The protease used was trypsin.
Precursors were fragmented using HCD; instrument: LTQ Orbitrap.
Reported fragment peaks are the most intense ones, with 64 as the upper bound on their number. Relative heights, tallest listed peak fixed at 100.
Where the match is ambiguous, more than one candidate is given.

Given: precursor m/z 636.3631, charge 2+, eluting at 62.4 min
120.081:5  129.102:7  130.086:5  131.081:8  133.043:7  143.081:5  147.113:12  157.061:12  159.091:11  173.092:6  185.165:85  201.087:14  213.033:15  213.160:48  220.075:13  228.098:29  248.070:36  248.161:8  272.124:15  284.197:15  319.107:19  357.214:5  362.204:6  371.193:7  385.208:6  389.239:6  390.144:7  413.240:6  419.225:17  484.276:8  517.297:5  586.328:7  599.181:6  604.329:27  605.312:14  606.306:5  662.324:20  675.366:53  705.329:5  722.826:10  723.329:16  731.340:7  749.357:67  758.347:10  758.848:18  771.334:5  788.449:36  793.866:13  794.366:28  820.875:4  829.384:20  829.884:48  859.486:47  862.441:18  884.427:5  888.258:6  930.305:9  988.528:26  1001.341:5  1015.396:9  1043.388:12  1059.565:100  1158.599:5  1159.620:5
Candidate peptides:
1) LVAEAIASQLEK (confidence 99%)
Modified residues: none
Calculated mass: 1270.7133 Da
Precursor error: -1.3 ppm
Share of listed intensity explained: 48%
Backbone bonds with an ion: 9 of 11
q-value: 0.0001
Stretches of unproven order: L1-V2, L10-E11
Ions assigned:
* 1059.565 = y10
* 185.165 = a2
* 675.366 = y6
* 213.160 = b2
* 859.486 = y8
* 788.449 = y7
* 604.329 = y5
* 988.528 = y9
* 272.124 = AEA internal
* 284.197 = b3
* 201.087 = AE internal
* 147.113 = y1
* 484.276 = b5
* 129.102 = y1-H2O
* 371.193 = QLE internal
* 413.240 = b4
* 385.208 = AEAI internal
* 173.092 = AE-CO internal
* 389.239 = y3
* 517.297 = y4
* 130.086 = y1-NH3